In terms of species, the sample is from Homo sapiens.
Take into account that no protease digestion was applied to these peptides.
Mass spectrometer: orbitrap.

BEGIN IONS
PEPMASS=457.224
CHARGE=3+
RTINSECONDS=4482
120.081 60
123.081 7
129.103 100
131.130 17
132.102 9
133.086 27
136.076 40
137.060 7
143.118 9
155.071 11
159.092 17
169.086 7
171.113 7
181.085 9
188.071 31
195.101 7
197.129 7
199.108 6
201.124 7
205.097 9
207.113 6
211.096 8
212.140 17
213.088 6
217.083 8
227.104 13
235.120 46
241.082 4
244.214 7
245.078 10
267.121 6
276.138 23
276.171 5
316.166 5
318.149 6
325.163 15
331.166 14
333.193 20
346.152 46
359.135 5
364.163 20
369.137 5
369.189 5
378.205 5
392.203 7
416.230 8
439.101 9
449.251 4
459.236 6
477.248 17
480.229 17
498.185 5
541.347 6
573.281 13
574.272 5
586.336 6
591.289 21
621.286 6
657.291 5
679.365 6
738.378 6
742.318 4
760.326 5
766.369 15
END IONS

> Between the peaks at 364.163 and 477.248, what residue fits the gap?
The peaks are 113.085 apart, matching leucine or isoleucine (L/I) with residue mass 113.084.

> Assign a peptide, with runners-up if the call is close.
1. HPELNEGLM(ox)KW, high

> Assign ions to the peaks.
159.09  Imm-W
205.10  y1
235.12  b2
316.17  y2-NH3
318.15  int. GLM(ox)
333.19  y2
346.15  b3-H2O
364.16  b3
416.23  y3-CH4SO
449.25  a4
459.24  b4-H2O
477.25  b4
480.23  y3
573.28  b5-H2O
586.34  y5-CH4SO
591.29  b5
760.33  b7-NH3

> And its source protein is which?
ETS-related transcription factor Elf-3 (ELF3, P78545), residues 285 to 295.

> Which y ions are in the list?
y1, y2 and y3.